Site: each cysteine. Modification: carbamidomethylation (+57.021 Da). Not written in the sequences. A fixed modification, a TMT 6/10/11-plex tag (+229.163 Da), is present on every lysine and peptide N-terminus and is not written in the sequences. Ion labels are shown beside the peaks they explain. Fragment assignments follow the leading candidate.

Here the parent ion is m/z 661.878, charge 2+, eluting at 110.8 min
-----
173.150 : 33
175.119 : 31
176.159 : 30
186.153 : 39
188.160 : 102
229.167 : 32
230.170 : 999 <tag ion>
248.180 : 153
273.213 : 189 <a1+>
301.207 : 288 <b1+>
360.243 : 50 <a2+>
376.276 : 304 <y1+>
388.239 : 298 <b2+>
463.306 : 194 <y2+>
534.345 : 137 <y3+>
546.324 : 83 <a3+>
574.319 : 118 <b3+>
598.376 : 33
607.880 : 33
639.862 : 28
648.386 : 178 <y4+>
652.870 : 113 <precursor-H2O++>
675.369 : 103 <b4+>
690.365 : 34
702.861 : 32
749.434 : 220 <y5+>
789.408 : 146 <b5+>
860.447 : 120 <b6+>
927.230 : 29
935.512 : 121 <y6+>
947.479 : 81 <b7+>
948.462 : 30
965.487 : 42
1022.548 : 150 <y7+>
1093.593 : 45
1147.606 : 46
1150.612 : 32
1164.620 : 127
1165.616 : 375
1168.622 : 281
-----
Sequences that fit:
  ASWTNASK (99%)
Mods: only the fixed ones | Molecular formula: C53[13C]8H97N13[15N]2O17 | Monoisotopic mass: 1321.7396 Da | Explained intensity: 71% | Bonds covered: 7 of 7 | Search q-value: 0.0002 | Neutral mass: 1321.741 Da | Order not fixed by the main ion series: none

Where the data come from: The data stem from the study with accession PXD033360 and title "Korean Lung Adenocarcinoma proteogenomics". The sample analysed here came from Homo sapiens. Sample conditions: material: lung tissue; clinical group: never-smoker lung adenocarcinoma without EGFR or ALK alteration; extract: tryptic peptides, high-pH reversed-phase fraction, global proteome; fraction: 13. Proteolysis was carried out with trypsin. Setup: Q Exactive, HCD.